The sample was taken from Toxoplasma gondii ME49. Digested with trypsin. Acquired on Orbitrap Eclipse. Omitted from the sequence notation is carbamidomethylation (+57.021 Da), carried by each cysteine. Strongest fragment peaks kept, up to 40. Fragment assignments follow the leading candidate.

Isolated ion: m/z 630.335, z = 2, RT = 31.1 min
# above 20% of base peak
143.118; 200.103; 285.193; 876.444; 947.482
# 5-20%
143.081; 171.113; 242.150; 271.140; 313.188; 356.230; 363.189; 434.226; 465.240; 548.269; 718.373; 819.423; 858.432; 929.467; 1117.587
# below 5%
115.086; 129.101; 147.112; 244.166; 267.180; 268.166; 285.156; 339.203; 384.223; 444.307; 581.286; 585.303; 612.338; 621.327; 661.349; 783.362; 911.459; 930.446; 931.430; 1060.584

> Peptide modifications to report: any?
No reportable modification.

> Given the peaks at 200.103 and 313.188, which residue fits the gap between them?
Delta = 113.085; match: leucine or isoleucine (L/I) (residue mass 113.084).

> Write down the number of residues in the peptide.
Residues: 14.

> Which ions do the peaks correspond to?
a2: 115.086
y1-H2O: 129.101
b2: 143.081
int. GI-CO: 143.118
y1: 147.112
int. GI: 171.113
b3: 200.103
int. AGI: 242.150
int. GLN: 285.156
a4: 285.193
b4: 313.188
a5: 356.230
y3: 363.189
b5: 384.223
y4: 434.226
y10-H2O++: 465.240
y5: 548.269
p-H2O++: 621.327
y6: 661.349
y7: 718.373
y8: 819.423
y9-H2O: 858.432
y9: 876.444
y10-H2O: 929.467
y10-NH3: 930.446
y10: 947.482
y12: 1117.587

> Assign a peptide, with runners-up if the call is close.
* AAGIAGTGLNASEK [99%]

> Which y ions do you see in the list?
y1, y3, y4, y5, y6, y7, y8, y9, y10 and y12.

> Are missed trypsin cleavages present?
Missed sites: 0.

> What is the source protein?
DUF6827 domain-containing protein (TGME49_306650, S8G6Z4), residues 217 to 230.

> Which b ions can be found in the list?
b2, b3, b4 and b5.